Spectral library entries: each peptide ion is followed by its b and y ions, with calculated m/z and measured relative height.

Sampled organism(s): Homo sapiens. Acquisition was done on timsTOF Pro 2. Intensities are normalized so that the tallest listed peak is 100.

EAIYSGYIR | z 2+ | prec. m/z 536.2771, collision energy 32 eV
201.0870	19	b2
288.2030	24	y2
314.1711	21	b3
508.2878	24	y4
595.3198	100	y5
758.3832	70	y6
871.4672	25	y7
942.5043	5	y8

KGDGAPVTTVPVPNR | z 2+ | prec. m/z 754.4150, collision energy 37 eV
358.1721	65	b4
386.2146	4	y3
429.2092	100	b5
485.2831	25	y4
526.2620	48	b6
582.3358	51	y5
625.3304	36	b7
681.4042	50	y6
782.4519	20	y7
827.4258	55	b9
883.4996	26	y8
926.4942	17	b10
1079.6207	22	y10
1122.6154	24	b12

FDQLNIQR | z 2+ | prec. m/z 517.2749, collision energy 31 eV
263.1026	25	b2
303.1775	38	y2
391.1612	32	b3
416.2616	7	y3
504.2453	14	b4
530.3045	81	y4
618.2882	14	b5
643.3886	100	y5
771.4471	72	y6
886.4741	29	y7

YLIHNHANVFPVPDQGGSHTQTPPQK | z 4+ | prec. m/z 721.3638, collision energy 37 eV
277.1547	32	b2
372.2242	32	y3
468.7485	8	y8^2
469.2769	100	y4
482.2434	64	b8^2
531.7776	65	b9^2
569.2860	44	y11^2
570.3246	25	y5
605.3118	56	b10^2
633.3153	31	y12^2
641.3406	35	b5
690.8287	68	y13^2
703.3724	31	b12^2
739.3552	59	y14^2
778.3995	27	b6
799.4308	18	y7
837.4157	36	y16^2
849.4366	27	b7
936.4897	38	y8
963.4796	6	b8
1023.5218	30	y9
1062.5480	13	b9
1080.5432	30	y10
1137.5647	21	y11
1209.6163	15	b10

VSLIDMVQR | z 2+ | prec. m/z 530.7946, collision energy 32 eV
300.1918	18	b3
413.2758	21	b4
528.3028	27	b5
533.2864	33	y4
648.3134	100	y5
659.3433	31	b6
758.4117	15	b7
761.3975	21	y6
874.4815	17	y7
961.5135	20	y8

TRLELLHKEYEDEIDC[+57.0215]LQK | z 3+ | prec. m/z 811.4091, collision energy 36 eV
388.2554	73	y3
432.2585	66	b7^2
496.3060	62	b8^2
500.2827	31	b4
548.2861	46	y4
560.8273	70	b9^2
613.3668	24	b5
663.3130	19	y5
706.8802	83	b11^2
726.4509	29	b6
764.3937	67	b12^2
785.3587	64	y12^2
828.9150	61	b13^2
853.8881	57	y13^2
863.5098	42	b7
905.4397	55	y7
942.9705	82	b15^2
991.6047	48	b8
1022.9858	100	b16^2
1149.5093	10	y9
1312.5725	12	y10

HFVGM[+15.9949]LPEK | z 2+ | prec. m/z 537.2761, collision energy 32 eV
285.1346	84	b2
373.2082	79	y3
384.2030	100	b3
441.2245	63	b4
486.2922	55	y4
588.2599	53	b5
690.3491	78	y6
701.3439	71	b6
789.4175	37	y7
798.3967	55	b7
936.4859	58	y8

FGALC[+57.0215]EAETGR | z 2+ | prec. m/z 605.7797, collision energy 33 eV
276.1343	92	b3
333.1881	36	y3
389.2183	52	b4
462.2307	35	y4
533.2678	82	y5
549.2490	29	b5
662.3104	24	y6
822.3411	100	y7
935.4251	38	y8
1006.4622	19	y9
1063.4836	36	y10

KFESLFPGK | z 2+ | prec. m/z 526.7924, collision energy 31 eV
301.1870	100	y3
448.2554	49	y4
605.3293	57	b5
648.3715	53	y6
752.3978	21	b6
777.4141	33	y7
906.4720	55	b8
924.4825	30	y8